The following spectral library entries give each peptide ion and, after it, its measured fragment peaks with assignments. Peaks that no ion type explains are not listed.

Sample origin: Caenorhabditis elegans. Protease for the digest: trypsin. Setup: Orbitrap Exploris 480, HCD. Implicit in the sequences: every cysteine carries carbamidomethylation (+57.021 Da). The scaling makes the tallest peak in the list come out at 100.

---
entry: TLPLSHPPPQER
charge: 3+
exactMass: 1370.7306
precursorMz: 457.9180
MZ: [175.118, 187.143, 208.096, 215.137, 362.191, 386.536, 529.271, 579.301, 626.324, 723.374, 947.461]
relInt: [45.4, 100.0, 8.5, 21.5, 27.3, 18.7, 8.2, 29.6, 13.8, 67.7, 8.5]
annotation: ["y1", "a2", "y3-NH3++", "b2", "y6++", "y10+++", "y4", "y10++", "y5", "y6", "y8"]
Est. probability: 99%

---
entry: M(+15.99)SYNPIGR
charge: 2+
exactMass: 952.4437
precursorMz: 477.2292
MZ: [136.075, 158.093, 171.076, 175.119, 207.078, 221.641, 232.140, 235.074, 278.113, 398.136, 425.252, 442.275, 445.226, 539.290, 556.316, 719.380, 806.412]
relInt: [25.3, 4.7, 6.5, 9.8, 20.2, 11.2, 14.6, 28.8, 10.8, 11.7, 5.0, 100.0, 7.7, 6.0, 41.8, 47.6, 26.0]
annotation: ["imm Y", "y1-NH3", "b2-CH4SO", "y1", "a2", "y4++", "y2", "b2", "internal YN", "b3", "y4-NH3", "y4", "precursor-CH4SO++", "y5-NH3", "y5", "y6", "y7"]
Est. probability: 99%

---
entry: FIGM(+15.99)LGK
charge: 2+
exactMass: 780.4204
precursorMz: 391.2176
MZ: [120.080, 129.101, 130.085, 147.112, 186.124, 204.133, 205.063, 233.164, 261.158, 317.217, 317.681, 318.145, 359.219, 457.274, 464.251, 521.272, 570.358, 634.356]
relInt: [100.0, 9.4, 4.6, 9.9, 1.5, 9.0, 8.4, 54.2, 3.8, 14.5, 1.6, 4.4, 2.1, 31.9, 2.0, 60.8, 8.1, 16.5]
annotation: ["imm F", "y1-H2O", "y1-NH3", "y1", "y2-H2O", "y2", "internal GM(+15.99)", "a2", "b2", "y3", "y6++", "internal IGM(+15.99)", "precursor-CH4SO++", "y5-CH4SO", "y4", "y5", "y6-CH4SO", "y6"]
Est. probability: 99%